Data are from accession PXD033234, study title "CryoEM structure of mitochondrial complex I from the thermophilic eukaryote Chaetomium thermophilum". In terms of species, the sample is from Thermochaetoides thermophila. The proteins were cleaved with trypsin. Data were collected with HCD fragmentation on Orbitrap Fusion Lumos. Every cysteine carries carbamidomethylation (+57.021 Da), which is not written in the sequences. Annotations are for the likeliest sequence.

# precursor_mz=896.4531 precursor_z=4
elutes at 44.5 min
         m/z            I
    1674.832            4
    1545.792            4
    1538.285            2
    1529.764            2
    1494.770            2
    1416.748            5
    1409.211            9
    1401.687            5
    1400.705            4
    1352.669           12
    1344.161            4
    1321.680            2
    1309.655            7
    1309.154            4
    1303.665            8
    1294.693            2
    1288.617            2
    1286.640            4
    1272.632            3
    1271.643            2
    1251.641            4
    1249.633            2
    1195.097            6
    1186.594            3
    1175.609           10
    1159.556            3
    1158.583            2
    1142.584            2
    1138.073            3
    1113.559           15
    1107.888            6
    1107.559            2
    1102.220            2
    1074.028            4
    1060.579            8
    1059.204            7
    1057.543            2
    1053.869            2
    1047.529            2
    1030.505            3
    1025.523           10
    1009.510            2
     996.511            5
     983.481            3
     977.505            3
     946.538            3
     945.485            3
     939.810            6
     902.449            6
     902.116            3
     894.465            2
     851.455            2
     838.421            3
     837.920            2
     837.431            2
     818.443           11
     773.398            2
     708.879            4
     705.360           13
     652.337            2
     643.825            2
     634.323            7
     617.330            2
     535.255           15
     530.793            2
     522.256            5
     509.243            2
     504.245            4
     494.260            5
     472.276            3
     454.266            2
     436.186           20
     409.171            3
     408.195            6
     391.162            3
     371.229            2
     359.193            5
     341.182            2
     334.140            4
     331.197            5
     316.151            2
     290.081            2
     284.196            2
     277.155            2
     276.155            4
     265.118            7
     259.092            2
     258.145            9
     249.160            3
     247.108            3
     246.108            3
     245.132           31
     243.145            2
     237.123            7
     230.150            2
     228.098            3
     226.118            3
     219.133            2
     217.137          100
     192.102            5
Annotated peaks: {"276.155": "y2", "436.186": "y3", "535.255": "y4", "634.323": "y5", "705.360": "y6", "818.443": "y7", "946.538": "y8", "1060.579": "y9", "530.793": "y9(2+)", "1175.609": "y10", "1303.665": "y11", "652.337": "y11(2+)", "1416.748": "y12", "708.879": "y12(2+)", "1545.792": "y13", "773.398": "y13(2+)", "1674.832": "y14", "837.920": "y14(2+)", "894.465": "y15(2+)", "1009.510": "y17(2+)", "1074.028": "y18(2+)", "1138.073": "y19(2+)", "1195.097": "y20(2+)", "1251.641": "y21(2+)", "1309.154": "y22(2+)", "1352.669": "y23(2+)", "902.116": "y23(3+)", "1409.211": "y24(2+)", "939.810": "y24(3+)", "977.505": "y25(3+)", "996.511": "y26(3+)", "1025.523": "y27(3+)", "1059.204": "y28(3+)", "1113.559": "y29(3+)", "245.132": "b2", "408.195": "b3", "509.243": "b4", "258.145": "y2-18", "1158.583": "y10-17", "1286.640": "y11-17", "643.825": "y11-17(2+)", "1186.594": "y20-17(2+)", "1344.161": "y23-17(2+)", "1400.705": "y24-17(2+)", "217.137": "a2", "228.098": "internal TSG-18", "237.123": "internal YT-28", "243.145": "internal NK", "246.108": "internal TSG", "247.108": "internal YT-18", "249.160": "internal IY-28", "259.092": "internal EE", "265.118": "internal YT", "277.155": "internal IY", "284.196": "internal GII", "290.081": "internal CE", "316.151": "internal ISD", "359.193": "internal TSGI", "371.229": "internal SGII", "409.171": "internal YTSG", "838.421": "y14(2+) M+1", "902.449": "y23(3+) M+1", "1309.655": "y22(2+) M+1"}
Possible peptides:
- MIYTSGIISDINKEETLEELQDNKLAVVCEK - near certain
Mods: only the fixed ones | Error: -0.3 ppm | Share of listed intensity explained: 81% | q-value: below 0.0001 | Protein match: sphingolipid C(9)-methyltransferase (CTHT_0071450, G0SFN1) | Location: 225-255 | Protein's organism: Chaetomium thermophilum | Order not shown by the fragments: M1-I2, E15-T16, E30-K31